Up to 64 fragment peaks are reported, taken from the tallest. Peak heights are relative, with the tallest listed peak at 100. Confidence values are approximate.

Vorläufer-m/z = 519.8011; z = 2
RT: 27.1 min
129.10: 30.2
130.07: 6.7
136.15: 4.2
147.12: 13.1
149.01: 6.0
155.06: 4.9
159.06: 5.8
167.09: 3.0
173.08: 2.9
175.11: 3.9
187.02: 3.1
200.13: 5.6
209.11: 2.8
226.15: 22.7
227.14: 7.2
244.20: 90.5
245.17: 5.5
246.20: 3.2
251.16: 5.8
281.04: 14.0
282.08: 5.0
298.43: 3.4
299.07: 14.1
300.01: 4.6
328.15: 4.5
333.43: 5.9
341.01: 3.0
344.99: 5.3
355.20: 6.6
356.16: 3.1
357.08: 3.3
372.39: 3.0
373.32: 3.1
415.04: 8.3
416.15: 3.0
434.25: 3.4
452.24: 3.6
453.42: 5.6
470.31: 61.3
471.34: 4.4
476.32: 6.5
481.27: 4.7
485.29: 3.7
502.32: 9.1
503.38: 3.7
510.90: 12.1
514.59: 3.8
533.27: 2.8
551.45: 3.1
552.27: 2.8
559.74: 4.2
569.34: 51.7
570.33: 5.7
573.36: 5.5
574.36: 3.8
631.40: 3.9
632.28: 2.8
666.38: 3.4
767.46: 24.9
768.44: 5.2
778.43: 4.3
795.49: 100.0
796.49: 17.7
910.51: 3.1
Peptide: RVVDVPEPK
P(correct): 0.99
Close rivals: none in contention
Molecular formula: C46H79N13O14; Calculated monoisotopic mass: 1037.5869 Da; Precursor mass error: +0.7 ppm; Protein match: Bacteriocin family protein (HKX05_05130, A0A7Y7QYR0); Location: 35-43; Observed mass: 1037.588 Da
Peak annotations:
* 129.10 = a1
* 147.12 = y1
* 226.15 = y2-H2O
* 244.20 = y2
* 373.32 = y3
* 470.31 = y4
* 471.34 = y4 13C
* 510.90 = precursor-H2O^2
* 569.34 = y5
* 570.33 = y5 13C
* 767.46 = a7
* 778.43 = b7-NH3
* 795.49 = b7
* 796.49 = b7 13C

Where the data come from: Species listed for the study: Rhizobium sp. Leaf68 and Sphingomonas sp. Leaf257. Proteins were proteolysed with trypsin. MS/MS on Orbitrap Fusion, fragmentation by HCD. The fragment scans are low resolution (about ±0.5 m/z).